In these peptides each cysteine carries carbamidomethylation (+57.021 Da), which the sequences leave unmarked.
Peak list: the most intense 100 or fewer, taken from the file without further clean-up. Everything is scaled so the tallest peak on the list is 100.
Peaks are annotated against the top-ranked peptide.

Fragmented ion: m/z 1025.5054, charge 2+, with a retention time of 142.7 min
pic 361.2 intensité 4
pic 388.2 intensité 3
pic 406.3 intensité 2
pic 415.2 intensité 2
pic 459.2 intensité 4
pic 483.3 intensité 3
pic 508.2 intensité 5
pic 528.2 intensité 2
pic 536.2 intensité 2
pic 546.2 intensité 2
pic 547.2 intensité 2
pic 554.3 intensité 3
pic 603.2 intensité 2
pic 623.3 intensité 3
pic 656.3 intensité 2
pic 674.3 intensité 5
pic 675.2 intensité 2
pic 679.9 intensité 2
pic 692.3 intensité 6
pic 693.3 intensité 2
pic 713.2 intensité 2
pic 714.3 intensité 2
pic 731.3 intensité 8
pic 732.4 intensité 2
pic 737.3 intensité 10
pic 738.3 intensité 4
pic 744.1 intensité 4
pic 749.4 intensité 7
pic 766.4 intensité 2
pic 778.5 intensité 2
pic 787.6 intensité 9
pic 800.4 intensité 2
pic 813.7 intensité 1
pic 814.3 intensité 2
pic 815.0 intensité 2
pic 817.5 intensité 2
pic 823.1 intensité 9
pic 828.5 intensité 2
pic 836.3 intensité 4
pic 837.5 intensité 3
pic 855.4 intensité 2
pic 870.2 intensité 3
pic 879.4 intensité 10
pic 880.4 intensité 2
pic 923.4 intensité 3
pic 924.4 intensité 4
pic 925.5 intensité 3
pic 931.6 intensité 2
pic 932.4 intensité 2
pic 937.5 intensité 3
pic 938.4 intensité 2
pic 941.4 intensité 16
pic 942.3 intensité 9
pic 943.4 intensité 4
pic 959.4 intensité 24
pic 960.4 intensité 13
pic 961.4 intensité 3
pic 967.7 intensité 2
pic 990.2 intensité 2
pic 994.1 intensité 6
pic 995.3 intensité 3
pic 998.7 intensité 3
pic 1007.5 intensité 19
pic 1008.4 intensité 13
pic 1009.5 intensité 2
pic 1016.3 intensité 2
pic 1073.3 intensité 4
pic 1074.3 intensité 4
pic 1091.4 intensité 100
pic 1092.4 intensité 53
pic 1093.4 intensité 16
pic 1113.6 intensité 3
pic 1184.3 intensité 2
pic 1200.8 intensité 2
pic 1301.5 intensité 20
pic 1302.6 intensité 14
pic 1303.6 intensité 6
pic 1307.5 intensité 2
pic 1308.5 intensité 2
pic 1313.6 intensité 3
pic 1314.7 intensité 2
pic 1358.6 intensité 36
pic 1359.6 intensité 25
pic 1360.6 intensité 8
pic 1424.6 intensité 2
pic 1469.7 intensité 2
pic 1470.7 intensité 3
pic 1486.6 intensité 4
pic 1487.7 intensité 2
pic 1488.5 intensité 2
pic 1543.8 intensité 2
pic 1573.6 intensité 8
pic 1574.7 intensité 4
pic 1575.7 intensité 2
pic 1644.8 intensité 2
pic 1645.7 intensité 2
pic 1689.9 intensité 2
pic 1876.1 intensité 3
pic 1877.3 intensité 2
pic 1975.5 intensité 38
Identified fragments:
y2: 361.2
y3: 508.2
y4: 623.3
y5: 737.3
y6: 836.3
y7: 937.5
y9: 1091.4
y11: 1301.5
y12: 1358.6
y13: 1486.6
y14: 1573.6
y14++: 787.6
y15++: 823.1
y16++: 879.4
b6: 692.3
b7: 749.4
b9: 959.4
b11: 1113.6
b13: 1313.6
y13-NH3: 1469.7
b3-H2O: 388.2
b4-H2O: 459.2
b6-H2O: 674.3
b7-H2O: 731.3
b9-H2O: 941.4
b6 iso1: 693.3
y5 iso1: 738.3
y7 iso1: 938.4
b9 iso1: 960.4
y9 iso1: 1092.4
y11 iso1: 1302.6
b13 iso1: 1314.7
y12 iso1: 1359.6
y13 iso1: 1487.7
y14 iso1: 1574.7
Best hit: EYIASQGPLPGTVNDFWR [near certain, 99%]
Formula: C94H136N24O28; Theoretical neutral mass: 2048.9956 Da; Matched intensity: 63%; Residues whose order the peaks leave open: E1-Y2, P8-L9, P10-G11, W17-R18

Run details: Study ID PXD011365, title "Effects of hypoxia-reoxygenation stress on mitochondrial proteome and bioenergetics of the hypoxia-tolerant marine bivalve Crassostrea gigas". The sample originates from Magallana gigas. Recorded for this sample: material: gill mitochondria; extract: phosphoprotein-enriched mitochondrial proteins. The protein sample was treated with trypsin for digestion. Dissociation method: CID. Expect fragment mass errors of up to 0.5 m/z.